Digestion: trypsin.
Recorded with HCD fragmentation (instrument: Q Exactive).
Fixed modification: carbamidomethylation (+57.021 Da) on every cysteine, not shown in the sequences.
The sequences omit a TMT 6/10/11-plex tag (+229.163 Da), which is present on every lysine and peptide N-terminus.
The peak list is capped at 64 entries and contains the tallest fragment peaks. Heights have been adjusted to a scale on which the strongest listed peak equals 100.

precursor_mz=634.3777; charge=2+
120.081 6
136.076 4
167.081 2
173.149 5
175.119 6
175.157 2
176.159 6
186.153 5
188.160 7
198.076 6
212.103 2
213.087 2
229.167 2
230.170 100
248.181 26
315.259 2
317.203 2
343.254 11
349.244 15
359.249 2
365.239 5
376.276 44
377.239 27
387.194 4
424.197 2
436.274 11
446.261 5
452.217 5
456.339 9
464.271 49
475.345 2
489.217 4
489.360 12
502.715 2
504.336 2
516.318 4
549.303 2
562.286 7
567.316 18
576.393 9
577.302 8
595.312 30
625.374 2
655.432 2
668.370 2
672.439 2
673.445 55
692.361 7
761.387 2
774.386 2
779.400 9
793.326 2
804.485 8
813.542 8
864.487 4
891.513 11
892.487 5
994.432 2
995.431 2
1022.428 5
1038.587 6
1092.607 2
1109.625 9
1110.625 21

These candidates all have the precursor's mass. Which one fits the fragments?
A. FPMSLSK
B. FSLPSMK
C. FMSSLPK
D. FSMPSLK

Pick D, FSMPSLK.

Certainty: 0.99
Assignments: 376.276 = y1, 489.360 = y2, 576.393 = y3, 673.445 = y4, 804.485 = y5, 891.513 = y6, 446.261 = y6(2+), 377.239 = b1, 464.271 = b2, 595.312 = b3, 692.361 = b4, 779.400 = b5, 892.487 = b6, 359.249 = y1-NH3, 655.432 = y4-H2O, 577.302 = b3-H2O, 761.387 = b5-H2O, 349.244 = a1, 436.274 = a2, 567.316 = a3, 864.487 = a6, 625.374 = precursor-H2O(2+), 120.081 = immonium F, 230.170 = intact tag